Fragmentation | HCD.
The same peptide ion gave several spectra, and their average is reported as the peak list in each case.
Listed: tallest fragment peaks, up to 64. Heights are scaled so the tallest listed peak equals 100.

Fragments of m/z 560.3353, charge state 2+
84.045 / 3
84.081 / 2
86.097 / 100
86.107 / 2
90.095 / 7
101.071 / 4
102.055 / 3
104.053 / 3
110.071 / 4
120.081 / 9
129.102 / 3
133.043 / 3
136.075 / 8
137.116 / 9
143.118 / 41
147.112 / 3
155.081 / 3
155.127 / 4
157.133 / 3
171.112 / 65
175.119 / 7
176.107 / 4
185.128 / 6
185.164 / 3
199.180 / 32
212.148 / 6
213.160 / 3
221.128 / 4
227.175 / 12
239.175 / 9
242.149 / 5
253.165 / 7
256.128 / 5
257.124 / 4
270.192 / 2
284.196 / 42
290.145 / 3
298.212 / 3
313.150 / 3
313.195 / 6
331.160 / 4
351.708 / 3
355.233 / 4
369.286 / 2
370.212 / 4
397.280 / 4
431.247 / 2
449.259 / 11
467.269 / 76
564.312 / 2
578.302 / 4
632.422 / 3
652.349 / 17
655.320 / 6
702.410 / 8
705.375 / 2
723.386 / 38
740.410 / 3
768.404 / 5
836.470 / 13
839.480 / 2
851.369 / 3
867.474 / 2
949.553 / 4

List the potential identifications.
LGLLASRYAR
Chance of being right: 99%

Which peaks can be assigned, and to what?
175.12: y1 +R, 652.35: y5, 723.39: y6 +A, 836.47: y7 +L, 949.55: y8 +L, 171.11: b2 +LG, 284.20: b3 +L, 397.28: b4 +L, 705.38: y6-18, 143.12: a2, 369.29: a4, 157.13: int(LA-28), 185.13: int(LA), 199.18: int(LL-28), 227.18: int(LL), 298.21: int(LLA), 355.23: int(GLLA), 86.10: imm(L/I), 136.08: imm(Y)

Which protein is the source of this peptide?
Uncharacterized protein KIAA0825 homolog (Q3UPC7), residues 667 to 676.

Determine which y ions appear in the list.
y1, y5, y6, y7 and y8.